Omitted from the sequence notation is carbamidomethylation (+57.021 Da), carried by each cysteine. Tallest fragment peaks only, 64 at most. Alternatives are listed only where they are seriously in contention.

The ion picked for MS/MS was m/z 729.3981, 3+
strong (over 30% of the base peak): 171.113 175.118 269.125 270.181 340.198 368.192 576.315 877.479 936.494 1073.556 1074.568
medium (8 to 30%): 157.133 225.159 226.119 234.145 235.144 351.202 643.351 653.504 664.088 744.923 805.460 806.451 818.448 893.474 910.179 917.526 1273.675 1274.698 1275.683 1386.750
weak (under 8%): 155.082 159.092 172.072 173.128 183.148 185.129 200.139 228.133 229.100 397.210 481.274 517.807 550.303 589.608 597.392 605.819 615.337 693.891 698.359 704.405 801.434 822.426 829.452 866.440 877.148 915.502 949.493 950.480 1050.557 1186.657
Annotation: [(155.082, "int. PG"), (171.113, "b2"), (172.072, "int. GN"), (226.119, "int. PQ"), (269.125, "int. PGN"), (270.181, "b3"), (351.202, "y3"), (368.192, "int. PGNV"), (481.274, "int. PGNVL"), (576.315, "y5"), (693.891, "y12 2+"), (704.405, "y6"), (805.460, "y7"), (877.479, "y16 2+"), (936.494, "y8"), (950.480, "y17-NH3 2+"), (1073.556, "y9"), (1074.568, "y9 M+1"), (1186.657, "y10"), (1273.675, "y11"), (1386.750, "y12")]
Putative peptide: VAVYPGNVLSLHMTKPQGFK (prob. 0.99)
Chemical formula: C101H160N26O26S | Cleavages seen: 12 of 19 | Measured neutral mass: 2185.172 Da

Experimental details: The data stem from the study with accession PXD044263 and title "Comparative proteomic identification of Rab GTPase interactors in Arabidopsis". The sample analysed here came from Arabidopsis thaliana. Peptides were produced with trypsin as the protease. Spectra were acquired on Q Exactive.